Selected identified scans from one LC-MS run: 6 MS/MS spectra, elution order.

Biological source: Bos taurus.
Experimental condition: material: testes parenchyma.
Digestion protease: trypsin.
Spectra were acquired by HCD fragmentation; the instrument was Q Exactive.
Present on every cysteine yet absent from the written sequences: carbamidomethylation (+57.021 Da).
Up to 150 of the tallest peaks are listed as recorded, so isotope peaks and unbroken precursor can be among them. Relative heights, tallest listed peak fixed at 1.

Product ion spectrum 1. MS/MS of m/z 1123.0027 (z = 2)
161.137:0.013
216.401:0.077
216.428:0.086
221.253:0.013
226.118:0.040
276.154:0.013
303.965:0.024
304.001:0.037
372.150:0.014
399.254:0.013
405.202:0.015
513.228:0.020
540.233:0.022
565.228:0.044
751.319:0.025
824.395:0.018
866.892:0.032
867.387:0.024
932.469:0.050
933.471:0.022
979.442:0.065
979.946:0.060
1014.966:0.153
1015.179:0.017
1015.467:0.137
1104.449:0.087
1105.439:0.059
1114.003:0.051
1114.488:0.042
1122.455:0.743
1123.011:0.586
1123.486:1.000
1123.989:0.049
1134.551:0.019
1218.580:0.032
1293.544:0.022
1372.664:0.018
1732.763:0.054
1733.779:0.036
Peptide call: TDAPQPDVKEDEEEKEEEK
Conf.: 90%
Modifications: none
Precursor mass error: -0.4 ppm
Bonds covered: 7 of 18
Protein match: Calnexin (CANX, A7Z066)
Fragment annotation: 226.118 -> int PQ, 276.154 -> y2, 405.202 -> y3, 513.228 -> b5, 824.395 -> b8, 866.892 -> y14 2+, 867.387 -> y14 2+ iso1, 979.442 -> y16 2+, 979.946 -> y16 2+ iso1, 1014.966 -> y17 2+, 1015.467 -> y17 2+ iso1, 1114.003 -> p-H2O 2+, 1114.488 -> p-NH3 2+, 1123.011 -> p 2+, 1293.544 -> y10, 1732.763 -> y14, 1733.779 -> y14 iso1

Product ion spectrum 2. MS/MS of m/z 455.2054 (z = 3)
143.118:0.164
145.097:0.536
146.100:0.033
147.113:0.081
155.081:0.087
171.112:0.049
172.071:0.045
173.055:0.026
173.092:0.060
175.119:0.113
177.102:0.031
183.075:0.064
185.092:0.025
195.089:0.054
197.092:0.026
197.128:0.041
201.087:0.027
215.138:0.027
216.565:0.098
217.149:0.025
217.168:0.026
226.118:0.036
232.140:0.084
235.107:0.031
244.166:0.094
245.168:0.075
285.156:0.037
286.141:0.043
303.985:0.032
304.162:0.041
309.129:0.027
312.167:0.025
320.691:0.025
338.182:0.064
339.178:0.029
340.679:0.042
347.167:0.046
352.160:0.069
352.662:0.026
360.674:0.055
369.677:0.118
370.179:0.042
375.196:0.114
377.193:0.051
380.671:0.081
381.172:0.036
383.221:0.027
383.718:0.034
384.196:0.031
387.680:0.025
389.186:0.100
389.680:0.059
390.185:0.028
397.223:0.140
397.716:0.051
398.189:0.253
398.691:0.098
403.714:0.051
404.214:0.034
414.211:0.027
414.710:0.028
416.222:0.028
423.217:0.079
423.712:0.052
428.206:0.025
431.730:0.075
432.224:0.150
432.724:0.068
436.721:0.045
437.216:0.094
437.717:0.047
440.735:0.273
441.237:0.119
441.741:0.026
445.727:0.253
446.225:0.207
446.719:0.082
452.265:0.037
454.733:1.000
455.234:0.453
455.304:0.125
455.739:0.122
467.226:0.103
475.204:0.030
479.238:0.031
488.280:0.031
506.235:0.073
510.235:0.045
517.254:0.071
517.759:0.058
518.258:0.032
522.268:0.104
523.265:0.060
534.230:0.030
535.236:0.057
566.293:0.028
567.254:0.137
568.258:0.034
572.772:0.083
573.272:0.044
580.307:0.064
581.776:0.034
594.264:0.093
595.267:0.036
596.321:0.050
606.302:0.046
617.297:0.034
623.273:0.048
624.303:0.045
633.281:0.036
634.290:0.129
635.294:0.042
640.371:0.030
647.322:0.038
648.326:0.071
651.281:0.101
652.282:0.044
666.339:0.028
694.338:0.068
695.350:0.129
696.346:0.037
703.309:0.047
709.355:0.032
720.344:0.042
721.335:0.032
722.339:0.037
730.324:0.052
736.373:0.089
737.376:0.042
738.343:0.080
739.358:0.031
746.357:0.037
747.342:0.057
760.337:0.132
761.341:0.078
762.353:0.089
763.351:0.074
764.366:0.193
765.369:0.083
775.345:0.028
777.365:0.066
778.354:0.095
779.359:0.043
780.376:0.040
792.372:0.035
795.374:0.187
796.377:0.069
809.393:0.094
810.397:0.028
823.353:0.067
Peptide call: RGYEQYGYDGR
Conf.: 90%
Modifications: none
Precursor mass error: -0.7 ppm
Bonds covered: 8 of 10
Fragment annotation: 175.119 -> y1, 232.140 -> y2, 347.167 -> y3, 377.193 -> b3, 506.235 -> b4, 510.235 -> y4, 567.254 -> y5, 568.258 -> y5 iso1, 606.302 -> a5, 634.290 -> b5, 635.294 -> b5 iso1

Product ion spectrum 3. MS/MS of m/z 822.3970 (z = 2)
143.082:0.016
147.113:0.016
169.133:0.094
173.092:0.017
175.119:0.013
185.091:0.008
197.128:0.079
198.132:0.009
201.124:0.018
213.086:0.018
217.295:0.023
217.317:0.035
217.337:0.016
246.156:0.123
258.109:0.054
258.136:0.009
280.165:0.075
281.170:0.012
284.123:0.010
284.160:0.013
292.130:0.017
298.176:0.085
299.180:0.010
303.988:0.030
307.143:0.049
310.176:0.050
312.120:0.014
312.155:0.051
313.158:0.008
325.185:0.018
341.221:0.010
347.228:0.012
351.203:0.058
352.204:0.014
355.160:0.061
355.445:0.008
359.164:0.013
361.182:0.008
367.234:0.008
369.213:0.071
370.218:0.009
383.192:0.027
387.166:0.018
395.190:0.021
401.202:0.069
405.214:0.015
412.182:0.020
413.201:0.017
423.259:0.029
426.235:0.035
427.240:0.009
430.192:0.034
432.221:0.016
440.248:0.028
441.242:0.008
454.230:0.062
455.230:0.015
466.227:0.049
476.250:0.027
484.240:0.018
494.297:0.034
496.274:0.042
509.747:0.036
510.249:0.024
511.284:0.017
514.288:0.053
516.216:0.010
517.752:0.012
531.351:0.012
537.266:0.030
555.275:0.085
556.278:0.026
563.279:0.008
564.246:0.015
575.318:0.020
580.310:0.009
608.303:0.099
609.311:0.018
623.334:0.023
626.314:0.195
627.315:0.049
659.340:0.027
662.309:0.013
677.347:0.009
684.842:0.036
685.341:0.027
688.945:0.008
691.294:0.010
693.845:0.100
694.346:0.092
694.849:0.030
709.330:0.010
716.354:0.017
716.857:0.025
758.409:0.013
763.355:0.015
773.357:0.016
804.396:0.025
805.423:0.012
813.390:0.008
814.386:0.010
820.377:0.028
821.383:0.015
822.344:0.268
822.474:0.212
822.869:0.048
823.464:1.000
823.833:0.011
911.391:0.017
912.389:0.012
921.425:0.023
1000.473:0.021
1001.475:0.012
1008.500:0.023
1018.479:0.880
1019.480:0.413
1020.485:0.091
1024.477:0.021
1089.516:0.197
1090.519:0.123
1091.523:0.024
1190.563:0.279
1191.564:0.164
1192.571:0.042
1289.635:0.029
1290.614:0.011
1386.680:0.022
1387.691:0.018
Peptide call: AADPVTAPTGTTEADAR
Conf.: 99%
Modifications: none
Precursor mass error: -0.2 ppm
Bonds covered: 14 of 16
Protein match: Biorientation of chromosomes in cell division 1 like 1 (BOD1L1, A0AAA9T5M5)
Fragment annotation: 143.082 -> b2, 169.133 -> int PV-CO, 173.092 -> int TA, 175.119 -> y1, 185.091 -> int DP-CO, 197.128 -> int PV, 198.132 -> int PV iso1, 201.124 -> int VT, 213.086 -> int DP, 246.156 -> y2, 258.109 -> b3, 280.165 -> int PVT-H2O, 281.170 -> int PVT-H2O iso1, 284.123 -> int ADP, 298.176 -> int PVT, 299.180 -> int PVT iso1, 312.155 -> int DPV, 313.158 -> int DPV iso1, 355.160 -> b4, 361.182 -> y3, 369.213 -> int PVTA, 370.218 -> int PVTA iso1, 383.192 -> int ADPV, 413.201 -> int DPVT, 426.235 -> a5, 427.240 -> a5 iso1, 432.221 -> y4, 454.230 -> b5, 455.230 -> b5 iso1, 509.747 -> y10 2+, 510.249 -> y10 2+ iso1, 537.266 -> b6-H2O, 555.275 -> b6, 556.278 -> b6 iso1, 608.303 -> b7-H2O, 609.311 -> b7-H2O iso1, 626.314 -> b7, 627.315 -> b7 iso1, 662.309 -> y6, 684.842 -> y14-H2O 2+, 685.341 -> y14-H2O 2+ iso1, 693.845 -> y14 2+, 694.346 -> y14 2+ iso1, 694.849 -> y14 2+ iso2, 763.355 -> y7, 813.390 -> p-H2O 2+, 820.377 -> y8, 821.383 -> y8 iso1, 921.425 -> y9, 1000.473 -> y10-H2O, 1001.475 -> y10-H2O iso1, 1018.479 -> y10, 1019.480 -> y10 iso1, 1020.485 -> y10 iso2, 1089.516 -> y11, 1090.519 -> y11 iso1, 1091.523 -> y11 iso2, 1190.563 -> y12, 1191.564 -> y12 iso1, 1192.571 -> y12 iso2, 1289.635 -> y13, 1386.680 -> y14, 1387.691 -> y14 iso1

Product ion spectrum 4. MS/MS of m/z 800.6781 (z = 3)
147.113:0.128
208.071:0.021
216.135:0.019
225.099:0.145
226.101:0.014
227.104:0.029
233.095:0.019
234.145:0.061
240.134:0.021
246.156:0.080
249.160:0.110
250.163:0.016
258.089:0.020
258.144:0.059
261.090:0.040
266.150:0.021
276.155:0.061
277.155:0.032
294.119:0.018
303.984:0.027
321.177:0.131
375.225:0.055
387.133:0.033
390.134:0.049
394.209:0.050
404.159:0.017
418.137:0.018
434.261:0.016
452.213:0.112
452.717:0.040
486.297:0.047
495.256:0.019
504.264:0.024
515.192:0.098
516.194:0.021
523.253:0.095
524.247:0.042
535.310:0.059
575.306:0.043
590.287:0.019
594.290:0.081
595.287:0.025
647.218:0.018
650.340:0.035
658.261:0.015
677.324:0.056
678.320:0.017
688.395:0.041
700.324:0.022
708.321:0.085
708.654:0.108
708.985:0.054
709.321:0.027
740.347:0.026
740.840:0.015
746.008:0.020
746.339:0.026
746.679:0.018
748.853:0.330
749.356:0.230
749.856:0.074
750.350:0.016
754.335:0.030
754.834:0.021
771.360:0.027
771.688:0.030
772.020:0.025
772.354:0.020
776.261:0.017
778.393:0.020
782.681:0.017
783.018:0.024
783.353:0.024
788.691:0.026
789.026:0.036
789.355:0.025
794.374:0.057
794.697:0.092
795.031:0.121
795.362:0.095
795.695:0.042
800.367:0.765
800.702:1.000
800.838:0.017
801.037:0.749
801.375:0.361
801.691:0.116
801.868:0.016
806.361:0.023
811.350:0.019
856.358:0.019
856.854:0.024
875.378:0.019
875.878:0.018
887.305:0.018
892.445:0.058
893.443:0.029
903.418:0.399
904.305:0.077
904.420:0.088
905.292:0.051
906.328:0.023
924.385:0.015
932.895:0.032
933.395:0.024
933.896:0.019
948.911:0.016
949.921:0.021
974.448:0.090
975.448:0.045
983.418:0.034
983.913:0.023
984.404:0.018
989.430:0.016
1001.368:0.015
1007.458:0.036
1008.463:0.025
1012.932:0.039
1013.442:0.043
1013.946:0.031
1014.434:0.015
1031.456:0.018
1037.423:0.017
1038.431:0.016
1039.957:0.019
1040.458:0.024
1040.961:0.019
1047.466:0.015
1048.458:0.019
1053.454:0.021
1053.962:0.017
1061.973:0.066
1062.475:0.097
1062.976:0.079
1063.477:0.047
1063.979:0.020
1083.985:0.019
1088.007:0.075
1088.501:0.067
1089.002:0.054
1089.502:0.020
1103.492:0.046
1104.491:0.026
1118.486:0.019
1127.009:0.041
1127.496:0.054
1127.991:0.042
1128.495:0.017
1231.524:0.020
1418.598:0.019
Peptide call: MEEPCEQPPAQEAPESTQDAR
Conf.: 99%
Modifications: only the fixed ones
Precursor mass error: +5.0 ppm
Bonds covered: 13 of 20
Protein match: A-kinase anchoring protein 12 (AKAP12, A0A3Q1MSB2)
Fragment annotation: 233.095 -> a2, 246.156 -> y2, 261.090 -> b2, 266.150 -> int PPA, 387.133 -> int EPC, 390.134 -> b3, 394.209 -> int QPPA, 418.137 -> int CEQ, 452.213 -> y8 2+, 452.717 -> y8 2+ iso1, 515.192 -> int PCEQ, 516.194 -> int PCEQ iso1, 523.253 -> int PPAQE, 590.287 -> y5, 594.290 -> int PPAQEA, 647.218 -> b5, 677.324 -> y6, 700.324 -> y13 2+, 740.347 -> y14-NH3 2+, 748.853 -> y14 2+, 749.356 -> y14 2+ iso1, 749.856 -> y14 2+ iso2, 776.261 -> b6, 806.361 -> y7, 887.305 -> b7-NH3, 903.418 -> y8, 904.305 -> b7, 904.420 -> y8 iso1, 948.911 -> y17-NH3 2+, 974.448 -> y9, 975.448 -> y9 iso1, 1001.368 -> b8, 1103.492 -> y10, 1104.491 -> y10 iso1

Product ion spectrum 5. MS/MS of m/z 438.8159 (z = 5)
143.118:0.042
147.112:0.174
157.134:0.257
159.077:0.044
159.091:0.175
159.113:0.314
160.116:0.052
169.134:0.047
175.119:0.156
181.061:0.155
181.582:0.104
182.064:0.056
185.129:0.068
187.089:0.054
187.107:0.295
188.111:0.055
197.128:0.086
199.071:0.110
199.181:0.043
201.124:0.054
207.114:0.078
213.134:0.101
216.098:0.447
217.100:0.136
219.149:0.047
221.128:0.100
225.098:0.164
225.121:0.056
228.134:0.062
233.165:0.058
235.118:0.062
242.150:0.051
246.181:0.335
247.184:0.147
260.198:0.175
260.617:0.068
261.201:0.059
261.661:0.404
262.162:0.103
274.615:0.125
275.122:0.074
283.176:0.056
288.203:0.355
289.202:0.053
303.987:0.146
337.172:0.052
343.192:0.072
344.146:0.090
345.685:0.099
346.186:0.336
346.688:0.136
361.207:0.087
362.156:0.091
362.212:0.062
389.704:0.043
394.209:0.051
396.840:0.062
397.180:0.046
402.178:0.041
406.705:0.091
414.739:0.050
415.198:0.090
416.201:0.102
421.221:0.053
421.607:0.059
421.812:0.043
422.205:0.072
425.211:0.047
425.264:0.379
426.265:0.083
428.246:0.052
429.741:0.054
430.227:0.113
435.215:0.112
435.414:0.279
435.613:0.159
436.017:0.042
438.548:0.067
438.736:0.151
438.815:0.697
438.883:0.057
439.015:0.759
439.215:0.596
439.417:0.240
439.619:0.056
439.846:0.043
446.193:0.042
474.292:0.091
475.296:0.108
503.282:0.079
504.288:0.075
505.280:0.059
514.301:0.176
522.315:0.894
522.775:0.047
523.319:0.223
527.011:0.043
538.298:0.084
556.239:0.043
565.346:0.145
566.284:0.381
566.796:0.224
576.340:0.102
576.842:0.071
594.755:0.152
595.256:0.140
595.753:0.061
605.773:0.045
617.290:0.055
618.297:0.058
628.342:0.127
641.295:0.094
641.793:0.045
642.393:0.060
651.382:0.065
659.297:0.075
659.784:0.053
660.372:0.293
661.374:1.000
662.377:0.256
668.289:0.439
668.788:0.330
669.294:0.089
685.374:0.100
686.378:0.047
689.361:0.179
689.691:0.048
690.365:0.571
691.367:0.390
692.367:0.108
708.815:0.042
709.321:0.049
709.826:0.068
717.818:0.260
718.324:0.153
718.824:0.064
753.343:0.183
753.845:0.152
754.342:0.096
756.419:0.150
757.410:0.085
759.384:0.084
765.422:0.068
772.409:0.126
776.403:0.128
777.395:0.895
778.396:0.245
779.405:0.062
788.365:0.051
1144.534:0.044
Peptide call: SHHGEEERPEFVAYPHLR
Conf.: 99%
Modifications: none
Precursor mass error: +1.3 ppm
Bonds covered: 11 of 17
Protein match: Cytochrome c oxidase subunit 6A1, mitochondrial (COX6A1, P13182)
Fragment annotation: 175.119 -> y1, 181.582 -> b3 2+, 213.134 -> y3 2+, 225.098 -> b2, 261.661 -> y4 2+, 262.162 -> y4 2+ iso1, 274.615 -> b5 2+, 288.203 -> y2, 343.192 -> y5 2+, 344.146 -> b3-H2O, 362.156 -> b3, 396.840 -> b10 3+, 425.264 -> y3, 426.265 -> y3 iso1, 428.246 -> y7 2+, 435.215 -> p-H2O 5+, 435.414 -> p-NH3 5+, 435.613 -> p-NH3 5+ iso1, 438.815 -> p 5+, 439.015 -> p 5+ iso1, 439.215 -> p 5+ iso2, 439.417 -> p 5+ iso3, 522.315 -> y4, 523.319 -> y4 iso1, 594.755 -> b10 2+, 595.256 -> b10 2+ iso1, 595.753 -> b10 2+ iso2, 668.289 -> b11 2+, 668.788 -> b11 2+ iso1, 669.294 -> b11 2+ iso2, 685.374 -> y5, 686.378 -> y5 iso1, 708.815 -> b12-H2O 2+, 709.321 -> b12-H2O 2+ iso1, 709.826 -> b12-H2O 2+ iso2, 717.818 -> b12 2+, 718.324 -> b12 2+ iso1, 718.824 -> b12 2+ iso2, 753.343 -> b13 2+, 753.845 -> b13 2+ iso1, 754.342 -> b13 2+ iso2, 756.419 -> y6

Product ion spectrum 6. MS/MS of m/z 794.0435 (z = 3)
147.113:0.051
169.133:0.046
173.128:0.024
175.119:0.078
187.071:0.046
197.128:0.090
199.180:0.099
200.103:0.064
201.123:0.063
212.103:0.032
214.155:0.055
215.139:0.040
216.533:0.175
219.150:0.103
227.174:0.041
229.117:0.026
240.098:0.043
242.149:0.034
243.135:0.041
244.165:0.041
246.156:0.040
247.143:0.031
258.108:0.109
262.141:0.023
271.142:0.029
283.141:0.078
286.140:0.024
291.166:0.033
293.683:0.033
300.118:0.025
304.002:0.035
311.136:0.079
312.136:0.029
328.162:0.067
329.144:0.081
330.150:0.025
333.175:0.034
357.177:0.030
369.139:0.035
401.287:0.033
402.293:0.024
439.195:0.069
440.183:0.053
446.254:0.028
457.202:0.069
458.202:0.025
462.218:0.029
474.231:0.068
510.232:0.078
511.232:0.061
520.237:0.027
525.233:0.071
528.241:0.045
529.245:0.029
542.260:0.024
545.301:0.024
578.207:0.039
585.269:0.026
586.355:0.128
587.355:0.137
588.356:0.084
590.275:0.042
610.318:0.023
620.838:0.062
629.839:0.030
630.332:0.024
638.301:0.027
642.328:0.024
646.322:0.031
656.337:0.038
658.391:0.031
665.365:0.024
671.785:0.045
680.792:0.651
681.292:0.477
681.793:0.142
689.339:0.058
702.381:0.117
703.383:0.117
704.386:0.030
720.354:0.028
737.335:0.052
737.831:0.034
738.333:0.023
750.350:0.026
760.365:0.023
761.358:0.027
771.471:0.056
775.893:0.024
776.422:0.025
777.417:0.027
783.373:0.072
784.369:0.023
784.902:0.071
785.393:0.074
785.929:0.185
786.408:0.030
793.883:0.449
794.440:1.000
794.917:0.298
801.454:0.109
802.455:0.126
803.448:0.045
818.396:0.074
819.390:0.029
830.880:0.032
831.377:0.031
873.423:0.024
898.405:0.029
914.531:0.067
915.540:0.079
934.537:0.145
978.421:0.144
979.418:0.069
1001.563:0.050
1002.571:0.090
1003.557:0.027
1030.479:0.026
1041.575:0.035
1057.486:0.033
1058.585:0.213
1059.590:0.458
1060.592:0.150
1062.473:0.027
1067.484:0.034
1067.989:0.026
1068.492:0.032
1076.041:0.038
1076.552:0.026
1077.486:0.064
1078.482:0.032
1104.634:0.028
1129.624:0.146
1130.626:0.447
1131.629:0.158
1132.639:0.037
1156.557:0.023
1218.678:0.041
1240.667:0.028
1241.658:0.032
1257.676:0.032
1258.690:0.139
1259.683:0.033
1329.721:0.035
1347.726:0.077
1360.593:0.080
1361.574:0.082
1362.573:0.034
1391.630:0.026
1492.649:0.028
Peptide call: VFPVYNPATGEQVCEVQEADK
Conf.: 90%
Modifications: only the fixed ones
Precursor mass error: +1.4 ppm
Bonds covered: 12 of 20
Protein match: Aldehyde dehydrogenase 1 family member A2 (ALDH1A2, G3X6U1)
Fragment annotation: 147.113 -> y1, 219.150 -> a2, 247.143 -> b2, 262.141 -> y2, 333.175 -> y3, 462.218 -> y4, 590.275 -> y5, 689.339 -> y6, 818.396 -> y7, 830.880 -> y15 2+, 831.377 -> y15 2+ iso1, 978.421 -> y8, 979.418 -> y8 iso1, 1067.484 -> y19 2+, 1067.989 -> y19 2+ iso1, 1068.492 -> y19 2+ iso2, 1077.486 -> y9, 1078.482 -> y9 iso1, 1492.649 -> y13
Probably co-isolated: EGAAQAGSLVDGELLR (2+), giving 175.119 -> y1, 187.071 -> b2, 258.108 -> b3, 329.144 -> b4, 401.287 -> y3, 457.202 -> b5, 528.241 -> b6, 702.381 -> y6, 914.531 -> y8, 1001.563 -> y9, 1058.585 -> y10, 1129.624 -> y11, 1257.676 -> y12